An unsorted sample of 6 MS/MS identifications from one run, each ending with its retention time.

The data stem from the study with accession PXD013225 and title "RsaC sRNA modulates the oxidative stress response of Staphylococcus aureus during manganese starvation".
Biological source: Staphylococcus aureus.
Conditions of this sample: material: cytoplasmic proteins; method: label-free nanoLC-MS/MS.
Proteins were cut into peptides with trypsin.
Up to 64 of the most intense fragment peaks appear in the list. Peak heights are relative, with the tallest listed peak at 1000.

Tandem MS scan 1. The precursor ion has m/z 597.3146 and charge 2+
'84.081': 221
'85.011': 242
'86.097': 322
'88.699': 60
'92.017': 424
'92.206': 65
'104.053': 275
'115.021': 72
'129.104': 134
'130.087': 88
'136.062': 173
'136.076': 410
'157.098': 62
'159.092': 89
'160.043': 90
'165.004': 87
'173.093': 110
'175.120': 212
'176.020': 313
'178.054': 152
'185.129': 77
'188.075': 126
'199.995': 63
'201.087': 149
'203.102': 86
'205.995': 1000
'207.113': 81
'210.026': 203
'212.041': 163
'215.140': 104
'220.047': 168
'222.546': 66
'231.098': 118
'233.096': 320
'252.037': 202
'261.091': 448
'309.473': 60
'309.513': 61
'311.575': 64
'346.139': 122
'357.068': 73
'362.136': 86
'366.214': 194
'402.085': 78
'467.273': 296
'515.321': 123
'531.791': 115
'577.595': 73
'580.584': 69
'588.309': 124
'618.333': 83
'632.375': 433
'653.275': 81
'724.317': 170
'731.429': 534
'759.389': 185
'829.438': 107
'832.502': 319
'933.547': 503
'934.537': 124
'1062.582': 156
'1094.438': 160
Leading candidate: METTVSKLER (confidence 0.99)
Peak identities:
'84.081': 221 (Imm-K-NH3)
'85.011': 242 (?)
'86.097': 322 (Imm-L/I)
'88.699': 60 (?)
'92.017': 424 (?)
'92.206': 65 (?)
'104.053': 275 (Imm-M)
'115.021': 72 (?)
'129.104': 134 (?)
'130.087': 88 (?)
'136.062': 173 (?)
'136.076': 410 (?)
'157.098': 62 (?)
'159.092': 89 (?)
'160.043': 90 (?)
'165.004': 87 (?)
'173.093': 110 (?)
'175.120': 212 (y1)
'176.020': 313 (?)
'178.054': 152 (?)
'185.129': 77 (?)
'188.075': 126 (?)
'199.995': 63 (?)
'201.087': 149 (?)
'203.102': 86 (?)
'205.995': 1000 (?)
'207.113': 81 (?)
'210.026': 203 (?)
'212.041': 163 (?)
'215.140': 104 (?)
'220.047': 168 (?)
'222.546': 66 (?)
'231.098': 118 (?)
'233.096': 320 (a2)
'252.037': 202 (?)
'261.091': 448 (b2)
'309.473': 60 (?)
'309.513': 61 (?)
'311.575': 64 (?)
'346.139': 122 (?)
'357.068': 73 (?)
'362.136': 86 (b3)
'366.214': 194 (?)
'402.085': 78 (?)
'467.273': 296 (y8^2)
'515.321': 123 (?)
'531.791': 115 (y9^2)
'577.595': 73 (?)
'580.584': 69 (?)
'588.309': 124 (prec-H2O^2)
'618.333': 83 (?)
'632.375': 433 (y5)
'653.275': 81 (?)
'724.317': 170 (?)
'731.429': 534 (y6)
'759.389': 185 (?)
'829.438': 107 (?)
'832.502': 319 (y7)
'933.547': 503 (y8)
'934.537': 124 (?)
'1062.582': 156 (y9)
'1094.438': 160 (?)
RT: 59.5 min

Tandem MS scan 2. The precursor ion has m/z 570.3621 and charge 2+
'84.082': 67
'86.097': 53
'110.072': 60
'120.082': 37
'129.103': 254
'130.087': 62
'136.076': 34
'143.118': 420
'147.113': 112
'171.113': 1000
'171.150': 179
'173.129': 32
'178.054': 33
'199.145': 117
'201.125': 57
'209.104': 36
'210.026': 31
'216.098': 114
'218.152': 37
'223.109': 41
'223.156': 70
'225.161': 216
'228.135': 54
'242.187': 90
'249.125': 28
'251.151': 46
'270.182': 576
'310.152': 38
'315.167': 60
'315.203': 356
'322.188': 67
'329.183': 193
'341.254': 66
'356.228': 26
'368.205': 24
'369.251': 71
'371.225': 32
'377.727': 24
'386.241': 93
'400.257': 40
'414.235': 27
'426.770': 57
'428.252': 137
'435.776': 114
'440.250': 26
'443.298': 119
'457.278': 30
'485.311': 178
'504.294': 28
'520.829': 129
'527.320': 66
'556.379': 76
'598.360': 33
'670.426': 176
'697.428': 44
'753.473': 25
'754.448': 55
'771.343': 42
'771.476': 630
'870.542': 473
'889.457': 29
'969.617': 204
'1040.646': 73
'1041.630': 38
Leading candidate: VAVVTNLKPAK (confidence 0.99)
Peak identities:
'84.082': 67 (Imm-K-NH3)
'86.097': 53 (Imm-L/I)
'110.072': 60 (?)
'120.082': 37 (?)
'129.103': 254 (y1-H2O)
'130.087': 62 (y1-NH3)
'136.076': 34 (?)
'143.118': 420 (a2)
'147.113': 112 (y1)
'171.113': 1000 (b2)
'171.150': 179 (internal-VV-CO)
'173.129': 32 (?)
'178.054': 33 (?)
'199.145': 117 (internal-VV)
'201.125': 57 (y2-NH3)
'209.104': 36 (?)
'210.026': 31 (?)
'216.098': 114 (internal-TN)
'218.152': 37 (y2)
'223.109': 41 (?)
'223.156': 70 (?)
'225.161': 216 (?)
'228.135': 54 (internal-NL)
'242.187': 90 (a3)
'249.125': 28 (?)
'251.151': 46 (?)
'270.182': 576 (b3)
'310.152': 38 (?)
'315.167': 60 (internal-VTN)
'315.203': 356 (y3)
'322.188': 67 (?)
'329.183': 193 (internal-TNL)
'341.254': 66 (a4)
'356.228': 26 (internal-NLK)
'368.205': 24 (?)
'369.251': 71 (b4)
'371.225': 32 (?)
'377.727': 24 (y7-NH3^2)
'386.241': 93 (y7^2)
'400.257': 40 (?)
'414.235': 27 (internal-VVTN)
'426.770': 57 (y8-H2O^2)
'428.252': 137 (internal-VTNL)
'435.776': 114 (y8^2)
'440.250': 26 (?)
'443.298': 119 (y4)
'457.278': 30 (internal-TNLK)
'485.311': 178 (y9^2)
'504.294': 28 (?)
'520.829': 129 (y10^2)
'527.320': 66 (?)
'556.379': 76 (y5)
'598.360': 33 (?)
'670.426': 176 (y6)
'697.428': 44 (b7)
'753.473': 25 (y7-H2O)
'754.448': 55 (y7-NH3)
'771.343': 42 (?)
'771.476': 630 (y7)
'870.542': 473 (y8)
'889.457': 29 (?)
'969.617': 204 (y9)
'1040.646': 73 (y10)
'1041.630': 38 (?)
RT: 59.0 min

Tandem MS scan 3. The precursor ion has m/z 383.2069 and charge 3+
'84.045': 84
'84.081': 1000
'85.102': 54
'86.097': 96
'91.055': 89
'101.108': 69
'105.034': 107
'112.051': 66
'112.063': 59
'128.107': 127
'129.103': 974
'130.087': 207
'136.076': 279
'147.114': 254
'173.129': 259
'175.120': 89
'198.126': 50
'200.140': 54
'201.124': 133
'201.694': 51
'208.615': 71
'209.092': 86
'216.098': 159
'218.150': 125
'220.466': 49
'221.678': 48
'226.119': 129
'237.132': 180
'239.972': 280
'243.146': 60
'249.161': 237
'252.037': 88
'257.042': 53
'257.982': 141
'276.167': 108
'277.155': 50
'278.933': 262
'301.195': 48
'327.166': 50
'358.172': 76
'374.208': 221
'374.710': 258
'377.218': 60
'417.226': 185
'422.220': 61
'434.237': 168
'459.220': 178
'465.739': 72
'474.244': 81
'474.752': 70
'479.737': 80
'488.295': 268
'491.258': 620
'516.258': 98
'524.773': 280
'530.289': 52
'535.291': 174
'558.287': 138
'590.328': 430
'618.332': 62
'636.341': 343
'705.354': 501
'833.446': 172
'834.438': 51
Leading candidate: VTNKDVGGTTR (confidence 0.99)
Peak identities:
'84.045': 84 (?)
'84.081': 1000 (Imm-K-NH3)
'85.102': 54 (?)
'86.097': 96 (?)
'91.055': 89 (?)
'101.108': 69 (Imm-K)
'105.034': 107 (?)
'112.051': 66 (?)
'112.063': 59 (?)
'128.107': 127 (?)
'129.103': 974 (?)
'130.087': 207 (?)
'136.076': 279 (?)
'147.114': 254 (?)
'173.129': 259 (a2)
'175.120': 89 (y1)
'198.126': 50 (?)
'200.140': 54 (?)
'201.124': 133 (b2)
'201.694': 51 (?)
'208.615': 71 (y4-H2O^2)
'209.092': 86 (?)
'216.098': 159 (internal-GGT)
'218.150': 125 (?)
'220.466': 49 (?)
'221.678': 48 (?)
'226.119': 129 (?)
'237.132': 180 (?)
'239.972': 280 (?)
'243.146': 60 (?)
'249.161': 237 (?)
'252.037': 88 (?)
'257.042': 53 (?)
'257.982': 141 (?)
'276.167': 108 (y2)
'277.155': 50 (?)
'278.933': 262 (?)
'301.195': 48 (?)
'327.166': 50 (?)
'358.172': 76 (internal-NKD)
'374.208': 221 (?)
'374.710': 258 (?)
'377.218': 60 (y3)
'417.226': 185 (y8^2)
'422.220': 61 (?)
'434.237': 168 (y4)
'459.220': 178 (internal-TNKD)
'465.739': 72 (y9-NH3^2)
'474.244': 81 (y9^2)
'474.752': 70 (?)
'479.737': 80 (?)
'488.295': 268 (?)
'491.258': 620 (y5)
'516.258': 98 (y10-NH3^2)
'524.773': 280 (y10^2)
'530.289': 52 (?)
'535.291': 174 (?)
'558.287': 138 (b5)
'590.328': 430 (y6)
'618.332': 62 (?)
'636.341': 343 (?)
'705.354': 501 (y7)
'833.446': 172 (y8)
'834.438': 51 (?)
RT: 20.3 min

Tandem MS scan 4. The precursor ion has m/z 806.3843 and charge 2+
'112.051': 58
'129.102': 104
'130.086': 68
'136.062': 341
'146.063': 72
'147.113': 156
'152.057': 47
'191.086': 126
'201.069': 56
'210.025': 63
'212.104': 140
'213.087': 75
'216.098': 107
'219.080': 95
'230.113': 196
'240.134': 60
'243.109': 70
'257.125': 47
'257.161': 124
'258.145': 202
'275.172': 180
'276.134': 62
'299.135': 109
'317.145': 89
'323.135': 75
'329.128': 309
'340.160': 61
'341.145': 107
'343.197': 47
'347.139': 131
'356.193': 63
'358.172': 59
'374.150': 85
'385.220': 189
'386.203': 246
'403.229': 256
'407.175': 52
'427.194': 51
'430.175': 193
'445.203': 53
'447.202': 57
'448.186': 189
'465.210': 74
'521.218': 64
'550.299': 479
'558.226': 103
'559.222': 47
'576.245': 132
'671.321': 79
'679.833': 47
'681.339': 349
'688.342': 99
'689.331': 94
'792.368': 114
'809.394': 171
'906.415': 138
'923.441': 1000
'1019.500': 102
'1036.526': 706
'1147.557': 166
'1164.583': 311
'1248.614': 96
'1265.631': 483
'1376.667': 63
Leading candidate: MSQTQINQMFQQK (confidence 0.99)
Peak identities:
'112.051': 58 (?)
'129.102': 104 (y1-H2O)
'130.086': 68 (y1-NH3)
'136.062': 341 (?)
'146.063': 72 (?)
'147.113': 156 (y1)
'152.057': 47 (?)
'191.086': 126 (a2)
'201.069': 56 (b2-H2O)
'210.025': 63 (?)
'212.104': 140 (internal-QT-H2O)
'213.087': 75 (?)
'216.098': 107 (internal-SQ)
'219.080': 95 (b2)
'230.113': 196 (internal-QT)
'240.134': 60 (?)
'243.109': 70 (internal-NQ)
'257.125': 47 (internal-QQ)
'257.161': 124 (y2-H2O)
'258.145': 202 (y2-NH3)
'275.172': 180 (y2)
'276.134': 62 (internal-FQ)
'299.135': 109 (internal-SQT-H2O)
'317.145': 89 (internal-SQT)
'323.135': 75 (?)
'329.128': 309 (b3-H2O)
'340.160': 61 (internal-QTQ-H2O)
'341.145': 107 (?)
'343.197': 47 (internal-TQI)
'347.139': 131 (b3)
'356.193': 63 (internal-QIN)
'358.172': 59 (internal-QTQ)
'374.150': 85 (internal-NQM)
'385.220': 189 (y3-H2O)
'386.203': 246 (y3-NH3)
'403.229': 256 (y3)
'407.175': 52 (internal-QMF)
'427.194': 51 (?)
'430.175': 193 (b4-H2O)
'445.203': 53 (internal-SQTQ)
'447.202': 57 (?)
'448.186': 189 (b4)
'465.210': 74 (?)
'521.218': 64 (internal-NQMF)
'550.299': 479 (y4)
'558.226': 103 (?)
'559.222': 47 (b5-NH3)
'576.245': 132 (b5)
'671.321': 79 (b6-H2O)
'679.833': 47 (?)
'681.339': 349 (y5)
'688.342': 99 (y11-H2O^2)
'689.331': 94 (b6)
'792.368': 114 (y6-NH3)
'809.394': 171 (y6)
'906.415': 138 (y7-NH3)
'923.441': 1000 (y7)
'1019.500': 102 (y8-NH3)
'1036.526': 706 (y8)
'1147.557': 166 (y9-NH3)
'1164.583': 311 (y9)
'1248.614': 96 (y10-NH3)
'1265.631': 483 (y10)
'1376.667': 63 (y11-NH3)
RT: 98.0 min

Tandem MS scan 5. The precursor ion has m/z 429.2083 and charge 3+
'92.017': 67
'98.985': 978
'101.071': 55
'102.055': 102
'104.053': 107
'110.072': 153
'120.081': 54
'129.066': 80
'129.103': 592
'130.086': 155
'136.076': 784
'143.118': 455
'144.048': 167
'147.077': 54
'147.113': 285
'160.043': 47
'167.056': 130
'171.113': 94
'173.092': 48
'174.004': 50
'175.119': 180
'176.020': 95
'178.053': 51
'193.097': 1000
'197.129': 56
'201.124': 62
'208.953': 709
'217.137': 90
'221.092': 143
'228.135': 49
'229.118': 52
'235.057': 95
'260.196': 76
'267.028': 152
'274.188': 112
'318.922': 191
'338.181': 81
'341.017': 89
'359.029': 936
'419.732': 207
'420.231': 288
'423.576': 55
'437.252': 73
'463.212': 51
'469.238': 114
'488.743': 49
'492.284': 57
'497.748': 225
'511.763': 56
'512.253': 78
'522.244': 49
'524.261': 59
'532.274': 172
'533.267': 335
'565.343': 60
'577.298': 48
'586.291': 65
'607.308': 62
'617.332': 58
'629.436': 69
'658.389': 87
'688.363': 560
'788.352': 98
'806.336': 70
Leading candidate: GYAGSDKDTMLK (confidence 0.99)
Peak identities:
'92.017': 67 (?)
'98.985': 978 (?)
'101.071': 55 (?)
'102.055': 102 (?)
'104.053': 107 (Imm-M)
'110.072': 153 (?)
'120.081': 54 (?)
'129.066': 80 (?)
'129.103': 592 (y1-H2O)
'130.086': 155 (y1-NH3)
'136.076': 784 (Imm-Y)
'143.118': 455 (?)
'144.048': 167 (?)
'147.077': 54 (?)
'147.113': 285 (y1)
'160.043': 47 (?)
'167.056': 130 (?)
'171.113': 94 (?)
'173.092': 48 (?)
'174.004': 50 (?)
'175.119': 180 (?)
'176.020': 95 (?)
'178.053': 51 (?)
'193.097': 1000 (a2)
'197.129': 56 (?)
'201.124': 62 (?)
'208.953': 709 (?)
'217.137': 90 (?)
'221.092': 143 (b2)
'228.135': 49 (?)
'229.118': 52 (?)
'235.057': 95 (?)
'260.196': 76 (y2)
'267.028': 152 (?)
'274.188': 112 (?)
'318.922': 191 (?)
'338.181': 81 (?)
'341.017': 89 (?)
'359.029': 936 (?)
'419.732': 207 (?)
'420.231': 288 (?)
'423.576': 55 (?)
'437.252': 73 (?)
'463.212': 51 (?)
'469.238': 114 (y8^2)
'488.743': 49 (y9-H2O^2)
'492.284': 57 (y4)
'497.748': 225 (y9^2)
'511.763': 56 (?)
'512.253': 78 (?)
'522.244': 49 (?)
'524.261': 59 (y10-H2O^2)
'532.274': 172 (?)
'533.267': 335 (y10^2)
'565.343': 60 (?)
'577.298': 48 (?)
'586.291': 65 (?)
'607.308': 62 (y5)
'617.332': 58 (?)
'629.436': 69 (?)
'658.389': 87 (?)
'688.363': 560 (?)
'788.352': 98 (?)
'806.336': 70 (?)
RT: 57.5 min

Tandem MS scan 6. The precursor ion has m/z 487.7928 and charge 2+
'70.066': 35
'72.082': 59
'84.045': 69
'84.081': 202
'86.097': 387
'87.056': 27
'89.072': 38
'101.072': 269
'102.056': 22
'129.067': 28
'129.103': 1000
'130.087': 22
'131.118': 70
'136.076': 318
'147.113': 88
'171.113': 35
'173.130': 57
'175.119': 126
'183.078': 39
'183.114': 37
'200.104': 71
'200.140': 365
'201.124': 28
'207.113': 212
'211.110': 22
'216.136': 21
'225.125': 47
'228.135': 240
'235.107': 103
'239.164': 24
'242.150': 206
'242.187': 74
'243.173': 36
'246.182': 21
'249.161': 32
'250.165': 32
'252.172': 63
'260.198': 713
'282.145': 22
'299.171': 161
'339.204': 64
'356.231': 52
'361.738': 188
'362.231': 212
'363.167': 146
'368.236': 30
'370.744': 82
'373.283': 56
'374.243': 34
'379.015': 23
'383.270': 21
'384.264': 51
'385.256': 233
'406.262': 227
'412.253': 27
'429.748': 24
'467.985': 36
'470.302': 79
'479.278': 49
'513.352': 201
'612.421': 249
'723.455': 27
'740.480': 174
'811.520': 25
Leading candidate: YAQVKPIR (confidence 0.99)
Peak identities:
'70.066': 35 (Imm-P)
'72.082': 59 (Imm-V)
'84.045': 69 (Imm-Q-NH3)
'84.081': 202 (Imm-K-NH3)
'86.097': 387 (Imm-L/I)
'87.056': 27 (?)
'89.072': 38 (?)
'101.072': 269 (Imm-Q)
'102.056': 22 (?)
'129.067': 28 (?)
'129.103': 1000 (?)
'130.087': 22 (?)
'131.118': 70 (?)
'136.076': 318 (Imm-Y)
'147.113': 88 (?)
'171.113': 35 (?)
'173.130': 57 (?)
'175.119': 126 (y1)
'183.078': 39 (?)
'183.114': 37 (?)
'200.104': 71 (?)
'200.140': 365 (?)
'201.124': 28 (?)
'207.113': 212 (a2)
'211.110': 22 (?)
'216.136': 21 (?)
'225.125': 47 (?)
'228.135': 240 (?)
'235.107': 103 (b2)
'239.164': 24 (?)
'242.150': 206 (?)
'242.187': 74 (?)
'243.173': 36 (?)
'246.182': 21 (?)
'249.161': 32 (?)
'250.165': 32 (?)
'252.172': 63 (?)
'260.198': 713 (?)
'282.145': 22 (?)
'299.171': 161 (internal-AQV)
'339.204': 64 (?)
'356.231': 52 (internal-QVK)
'361.738': 188 (?)
'362.231': 212 (y6-NH3^2)
'363.167': 146 (b3)
'368.236': 30 (?)
'370.744': 82 (y6^2)
'373.283': 56 (?)
'374.243': 34 (?)
'379.015': 23 (?)
'383.270': 21 (?)
'384.264': 51 (?)
'385.256': 233 (y3)
'406.262': 227 (y7^2)
'412.253': 27 (?)
'429.748': 24 (?)
'467.985': 36 (?)
'470.302': 79 (?)
'479.278': 49 (prec-NH3^2)
'513.352': 201 (y4)
'612.421': 249 (y5)
'723.455': 27 (y6-NH3)
'740.480': 174 (y6)
'811.520': 25 (y7)
RT: 49.7 min